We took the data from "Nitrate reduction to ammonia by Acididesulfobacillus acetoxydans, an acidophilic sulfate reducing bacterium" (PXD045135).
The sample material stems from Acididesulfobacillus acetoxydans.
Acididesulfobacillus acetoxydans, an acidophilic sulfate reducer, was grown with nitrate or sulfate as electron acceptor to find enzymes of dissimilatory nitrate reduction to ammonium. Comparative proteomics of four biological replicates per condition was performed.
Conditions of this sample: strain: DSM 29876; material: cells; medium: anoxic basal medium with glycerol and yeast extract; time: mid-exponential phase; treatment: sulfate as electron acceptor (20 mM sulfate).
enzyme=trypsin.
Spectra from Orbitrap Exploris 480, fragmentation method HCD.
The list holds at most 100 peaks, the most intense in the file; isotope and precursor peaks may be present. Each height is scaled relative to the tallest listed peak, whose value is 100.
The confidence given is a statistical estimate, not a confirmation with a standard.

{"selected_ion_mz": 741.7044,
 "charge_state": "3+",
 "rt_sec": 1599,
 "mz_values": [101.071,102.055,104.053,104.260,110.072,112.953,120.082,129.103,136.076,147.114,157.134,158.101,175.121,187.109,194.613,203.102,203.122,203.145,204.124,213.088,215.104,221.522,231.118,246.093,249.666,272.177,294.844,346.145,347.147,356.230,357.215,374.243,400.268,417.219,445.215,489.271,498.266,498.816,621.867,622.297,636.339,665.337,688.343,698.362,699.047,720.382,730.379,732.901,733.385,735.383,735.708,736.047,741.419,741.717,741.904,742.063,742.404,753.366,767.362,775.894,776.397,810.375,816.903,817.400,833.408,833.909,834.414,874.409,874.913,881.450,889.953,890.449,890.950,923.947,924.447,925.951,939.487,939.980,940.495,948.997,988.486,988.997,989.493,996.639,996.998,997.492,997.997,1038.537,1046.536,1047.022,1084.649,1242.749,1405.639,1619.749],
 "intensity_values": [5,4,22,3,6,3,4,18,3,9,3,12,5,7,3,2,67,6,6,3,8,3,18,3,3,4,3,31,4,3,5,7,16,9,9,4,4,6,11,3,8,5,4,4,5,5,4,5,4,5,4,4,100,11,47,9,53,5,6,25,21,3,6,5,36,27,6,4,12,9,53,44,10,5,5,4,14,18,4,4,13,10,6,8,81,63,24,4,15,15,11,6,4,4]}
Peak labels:
  147.114 y1 +K
  374.243 y3 +QV
  489.271 y4 +D
  636.339 y5 +F
  775.894 y13^2+
  833.408 y14^2+ +D
  889.953 y15^2+ +L
  939.487 y16^2+ +V
  996.998 y17^2+ +D
  1046.536 y18^2+ +V
  231.118 b2 +MV
  346.145 b3 +D
  445.215 b4 +V
  874.409 b8
  129.103 y1-H2O
  356.230 y3-H2O
  357.215 y3-NH3
  988.486 y17-NH3^2+
  203.122 a2
  417.219 a4
  735.708 parent-H2O^3+
  187.109 int. VD-CO
  215.104 int. VD
  101.071 immonium Q
  104.053 immonium M
  110.072 immonium H
  120.082 immonium F
  136.076 immonium Y
  204.124 a2 13C
  347.147 b3 13C
  736.047 parent-H2O^3+ 13C
  776.397 y13^2+ 13C
  833.909 y14^2+ 13C
  834.414 y14^2+ 13C2
  890.449 y15^2+ 13C
  890.950 y15^2+ 13C2
  997.492 y17^2+ 13C
  997.997 y17^2+ 13C2
What it could be: {"MVDVLDSNHSRYAVFDQVK": 0.99}
Modified residues: none
Elemental formula: C97H151N27O31S
Mass error: +5.6 ppm
Matched intensity: 58%
Bonds covered: 11 of 18
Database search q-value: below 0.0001
Taxon: Acididesulfobacillus acetoxydans
Neutral mass: 2222.091 Da
Residues the ladder does not order: S7-N8, H9-V14, Q17-V18